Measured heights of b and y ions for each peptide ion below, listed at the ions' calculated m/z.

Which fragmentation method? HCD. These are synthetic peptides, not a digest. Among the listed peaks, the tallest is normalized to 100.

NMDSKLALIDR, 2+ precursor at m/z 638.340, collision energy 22
    175.119 64 "y1"
    246.091 56 "b2"
    290.146 28 "y2"
    361.118 33 "b3"
    403.230 31 "y3"
    448.150 33 "b4"
    458.285 38 "y8++"
    515.798 81 "y9++"
    516.314 68 "y4"
    576.245 22 "b5"
    581.318 39 "y10++"
    587.351 76 "y5"
    689.329 38 "b6"
    700.435 100 "y6"
    760.366 22 "b7"
    828.530 28 "y7"
    873.450 18 "b8"
    915.562 65 "y8"
    986.534 14 "b9"
    1030.589 54 "y9"
    1101.561 46 "b10"

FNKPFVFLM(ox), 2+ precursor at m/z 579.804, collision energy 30
    166.053 100 "y1"
    262.119 13 "b2"
    279.137 48 "y2"
    390.214 5 "b3"
    426.206 20 "y3"
    440.739 3 "b7++"
    525.274 3 "y4"
    634.335 3 "b5"
    733.403 20 "b6"
    769.395 11 "y6"
    880.472 25 "b7"
    897.490 11 "y7"
    993.556 14 "b8"
    1011.533 5 "y8"

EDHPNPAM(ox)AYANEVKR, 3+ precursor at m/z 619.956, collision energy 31
    175.119 23 "y1"
    303.214 5 "y2"
    323.188 5 "y5++"
    345.646 5 "b6++"
    358.706 16 "y6++"
    381.164 24 "b7++"
    382.136 32 "b3"
    402.282 7 "y3"
    440.238 20 "y7++"
    454.682 36 "b8++"
    490.201 21 "b9++"
    531.325 15 "y4"
    593.231 32 "b5"
    633.319 31 "y11++"
    645.368 64 "y5"
    716.405 100 "y6"
    728.794 5 "b13++"
    738.867 49 "y13++"
    761.321 27 "b7"
    879.468 43 "y7"
    908.357 18 "b8"
    950.505 46 "y8"
    979.394 38 "b9"
    1097.541 13 "y9"

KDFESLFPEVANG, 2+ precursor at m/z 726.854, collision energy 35
    190.082 48 "y2"
    244.129 18 "b2"
    261.119 16 "y3"
    360.188 6 "y4"
    391.198 25 "b3"
    434.216 3 "b7++"
    482.742 5 "b8++"
    520.240 11 "b4"
    547.264 4 "b9++"
    586.283 34 "y6"
    607.272 10 "b5"
    720.356 39 "b6"
    733.352 5 "y7"
    867.425 100 "b7"
    964.477 3 "b8"
    1093.520 63 "b9"
    1192.589 10 "b10"
    1263.626 5 "b11"

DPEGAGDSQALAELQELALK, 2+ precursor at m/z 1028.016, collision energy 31
    147.113 26 "y1"
    213.087 63 "b2"
    260.197 27 "y2"
    331.234 46 "y3"
    342.130 49 "b3"
    399.151 58 "b4"
    444.318 36 "y4"
    470.188 82 "b5"
    527.210 56 "b6"
    573.361 35 "y5"
    642.237 39 "b7"
    701.419 36 "y6"
    729.269 21 "b8"
    814.503 44 "y7"
    857.327 16 "b9"
    928.364 35 "b10"
    943.546 54 "y8"
    970.502 16 "y19++"
    1014.583 100 "y9"
    1041.448 26 "b11"
    1112.485 15 "b12"
    1127.667 71 "y10"
    1198.704 72 "y11"
    1241.528 9 "b13"
    1326.763 23 "y12"
    1354.612 7 "b14"
    1413.795 40 "y13"
    1528.822 15 "y14"
    1585.843 49 "y15"
    1656.880 13 "y16"
    1713.902 20 "y17"
    1842.944 5 "y18"

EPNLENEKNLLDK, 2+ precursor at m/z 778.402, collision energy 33
    147.113 45 "y1"
    227.103 9 "b2"
    262.140 100 "y2"
    341.146 11 "b3"
    375.224 36 "y3"
    454.230 9 "b4"
    488.308 19 "y4"
    551.791 9 "y9++"
    583.272 4 "b5"
    602.351 36 "y5"
    608.333 17 "y10++"
    665.354 17 "y11++"
    697.315 4 "b6"
    713.880 34 "y12++"
    730.446 28 "y6"
    859.488 15 "y7"
    973.531 53 "y8"
    1102.574 51 "y9"
    1181.580 4 "b10"
    1215.658 13 "y10"
    1294.664 4 "b11"
    1329.701 13 "y11"
    1409.691 4 "b12"

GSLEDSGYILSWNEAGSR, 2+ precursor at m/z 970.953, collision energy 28
    175.119 4 "y1"
    258.145 4 "b3"
    262.151 5 "y2"
    319.172 14 "y3"
    387.187 7 "b4"
    390.210 14 "y4"
    502.214 8 "b5"
    519.252 10 "y5"
    589.246 6 "b6"
    633.295 26 "y6"
    646.268 6 "b7"
    809.331 18 "b8"
    819.374 35 "y7"
    842.384 1 "y15++"
    898.926 1 "y16++"
    906.406 100 "y8"
    922.415 16 "b9"
    1019.490 93 "y9"
    1035.499 8 "b10"
    1122.531 3 "b11"
    1132.575 49 "y10"
    1295.638 16 "y11"
    1352.659 21 "y12"
    1439.691 13 "y13"
    1554.718 10 "y14"
    1683.761 1 "y15"

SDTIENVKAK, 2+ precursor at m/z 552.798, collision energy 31
    147.113 11 "y1"
    203.066 46 "b2"
    218.150 22 "y2"
    304.114 46 "b3"
    346.245 17 "y3"
    401.245 8 "y7++"
    417.198 7 "b4"
    444.227 5 "b8++"
    445.313 8 "y4"
    451.769 52 "y8++"
    479.746 7 "b9++"
    509.282 20 "y9++"
    559.356 27 "y5"
    688.399 100 "y6"
    759.352 7 "b7"
    801.483 35 "y7"
    902.531 29 "y8"
    958.484 15 "b9"

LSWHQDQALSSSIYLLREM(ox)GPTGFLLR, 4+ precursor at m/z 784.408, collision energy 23
    175.119 2 "y1"
    201.123 3 "b2"
    402.242 2 "y7++"
    448.206 4 "b7++"
    483.725 20 "b8++"
    540.267 15 "b9++"
    561.308 2 "y14+++"
    583.783 14 "b10++"
    599.003 2 "y15+++"
    605.377 1 "y5"
    627.299 2 "b11++"
    628.013 1 "y16+++"
    646.843 16 "y11++"
    652.320 2 "b5"
    670.815 4 "b12++"
    686.035 1 "y18+++"
    703.385 25 "y12++"
    723.729 2 "y19+++"
    727.357 3 "b13++"
    759.927 27 "y13++"
    767.347 3 "b6"
    803.477 2 "y7"
    808.889 4 "b14++"
    841.458 100 "y14++"
    860.499 4 "y8"
    865.431 3 "b15++"
    895.406 4 "b7"
    898.000 24 "y15++"
    941.516 21 "y16++"
    966.443 24 "b8"
    978.836 2 "y25+++"
    985.032 21 "y17++"
    1000.023 2 "b17++"
    1007.534 1 "y9"
    1028.548 45 "y18++"
    1079.527 10 "b9"
    1085.090 5 "y19++"
    1120.609 3 "y20++"
    1136.577 2 "y10"
    1166.559 4 "b10"
    1340.623 2 "b12"

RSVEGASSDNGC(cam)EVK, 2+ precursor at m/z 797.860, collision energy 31
    147.113 61 "y1"
    246.181 80 "y2"
    343.209 19 "b3"
    375.224 13 "y3"
    472.251 48 "b4"
    530.736 25 "b11++"
    535.254 16 "y4"
    592.276 25 "y5"
    600.310 26 "b6"
    675.273 16 "b13++"
    687.342 18 "b7"
    706.319 65 "y6"
    774.374 13 "b8"
    889.401 91 "b9"
    995.410 11 "y9"
    1003.444 29 "b10"
    1060.465 33 "b11"
    1123.468 16 "y11"
    1220.496 21 "b12"
    1349.539 100 "b13"
    1448.607 48 "b14"

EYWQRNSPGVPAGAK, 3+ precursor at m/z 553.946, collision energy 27
    147.113 3 "y1"
    222.134 18 "y5++"
    275.171 5 "y3"
    293.113 8 "b2"
    346.208 4 "y4"
    348.706 53 "y8++"
    392.222 5 "y9++"
    443.261 80 "y5"
    482.717 4 "b7++"
    527.294 33 "y11++"
    542.330 3 "y6"
    591.323 47 "y12++"
    599.351 26 "y7"
    684.363 100 "y13++"
    696.404 78 "y8"
    765.894 5 "y14++"
    783.436 4 "y9"
    877.395 3 "b6"
    897.479 3 "y10"
    964.427 9 "b7"
    1118.501 1 "b9"

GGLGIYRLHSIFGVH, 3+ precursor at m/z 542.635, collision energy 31
    115.050 3 "b2"
    156.077 83 "y1"
    228.134 9 "b3"
    255.145 5 "y2"
    285.156 16 "b4"
    312.167 10 "y3"
    398.240 3 "b5"
    398.709 4 "y7++"
    455.251 1 "y8++"
    459.235 18 "y4"
    484.277 11 "b9++"
    527.793 16 "b10++"
    533.301 6 "y9++"
    572.319 7 "y5"
    584.335 4 "b11++"
    614.833 41 "y10++"
    657.870 4 "b12++"
    659.351 18 "y6"
    671.375 18 "y11++"
    686.380 13 "b13++"
    699.886 100 "y12++"
    717.404 3 "b7"
    735.914 4 "b14++"
    756.428 6 "y13++"
    796.410 3 "y7"
    830.488 5 "b8"
    967.547 2 "b9"